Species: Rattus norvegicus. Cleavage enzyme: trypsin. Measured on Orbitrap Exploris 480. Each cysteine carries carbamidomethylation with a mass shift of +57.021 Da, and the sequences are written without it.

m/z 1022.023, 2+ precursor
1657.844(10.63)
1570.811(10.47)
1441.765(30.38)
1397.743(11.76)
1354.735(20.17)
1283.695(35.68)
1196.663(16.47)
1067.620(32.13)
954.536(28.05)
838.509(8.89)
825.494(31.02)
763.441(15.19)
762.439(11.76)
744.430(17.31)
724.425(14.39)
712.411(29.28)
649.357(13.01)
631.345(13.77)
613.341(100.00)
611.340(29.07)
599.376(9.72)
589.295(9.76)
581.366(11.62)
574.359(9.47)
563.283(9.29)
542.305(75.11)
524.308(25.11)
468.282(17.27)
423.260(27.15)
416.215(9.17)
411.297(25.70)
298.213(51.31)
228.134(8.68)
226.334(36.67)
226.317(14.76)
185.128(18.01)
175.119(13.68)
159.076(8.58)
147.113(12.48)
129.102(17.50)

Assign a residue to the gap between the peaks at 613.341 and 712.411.
Between the peaks lies a gap of 99.070, matching valine (V), for which the residue mass is 99.068.

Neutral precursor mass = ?
Evaluating 2 × (m/z − 1.00728) gives 2042.031 Da.

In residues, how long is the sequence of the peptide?
The peptide is 20 residues long.

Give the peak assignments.
b2 159.076
y1 175.119
int AL 185.128
int LN 228.134
y5 542.305
y6 613.341
y7 712.411
y8 825.494
y9 954.536
y10 1067.620
y11 1196.663
y12 1283.695
y13 1354.735
y14 1441.765
y15 1570.811
y16 1657.844

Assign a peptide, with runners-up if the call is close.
{"SALNSESASELELVAPAQAR": "very strong"}

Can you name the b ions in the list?
b2.